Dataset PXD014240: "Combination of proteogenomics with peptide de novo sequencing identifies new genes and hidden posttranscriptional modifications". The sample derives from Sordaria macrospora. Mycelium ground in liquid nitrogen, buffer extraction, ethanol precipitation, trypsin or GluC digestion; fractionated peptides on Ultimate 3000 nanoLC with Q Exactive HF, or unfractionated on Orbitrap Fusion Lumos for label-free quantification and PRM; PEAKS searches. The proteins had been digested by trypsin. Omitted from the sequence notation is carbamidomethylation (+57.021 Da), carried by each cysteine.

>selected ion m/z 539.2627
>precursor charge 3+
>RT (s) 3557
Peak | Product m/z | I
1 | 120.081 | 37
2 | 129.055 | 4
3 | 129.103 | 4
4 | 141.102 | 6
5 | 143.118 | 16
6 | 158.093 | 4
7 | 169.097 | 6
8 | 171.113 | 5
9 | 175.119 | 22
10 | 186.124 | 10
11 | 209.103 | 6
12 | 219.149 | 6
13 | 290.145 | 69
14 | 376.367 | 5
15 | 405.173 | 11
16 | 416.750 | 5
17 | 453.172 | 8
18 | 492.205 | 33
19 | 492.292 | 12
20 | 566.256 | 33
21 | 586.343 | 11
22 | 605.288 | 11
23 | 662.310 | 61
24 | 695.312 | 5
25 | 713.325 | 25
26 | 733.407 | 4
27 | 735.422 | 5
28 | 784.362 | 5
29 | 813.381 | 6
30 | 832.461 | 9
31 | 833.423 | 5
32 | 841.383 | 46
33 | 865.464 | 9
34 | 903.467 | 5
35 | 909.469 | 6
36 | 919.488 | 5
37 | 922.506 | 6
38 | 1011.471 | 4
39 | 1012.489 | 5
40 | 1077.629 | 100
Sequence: HAEDLFAGIGISN[Deamidated]DR
Confidence: 99%
Competing matches: none close
Modified residues: deamidation on N13
Formula: C69H106N20O25
Monoisotopic mass: 1614.7638 Da
Precursor error: +1.5 ppm
Matched intensity: 63%
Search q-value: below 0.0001
From protein: Eukaryotic translation initiation factor 3 subunit J (HCR1, A0A8S8ZQS6)
Residues: 120-134
Organism: Sordaria macrospora
Precursor neutral mass: 1614.766 Da
Residues whose order the peaks leave open: H1-A2, E3-D4
Peaks accounted for: 120.081 (immonium F), 143.118 (internal GI-CO), 158.093 (y1-NH3), 171.113 (internal GI), 175.119 (y1), 209.103 (b2), 290.145 (y2), 405.173 (y3), 453.172 (b4), 492.205 (y4), 566.256 (b5), 605.288 (y5), 662.310 (y6), 695.312 (b6-H2O), 713.325 (b6), 784.362 (b7), 841.383 (b8)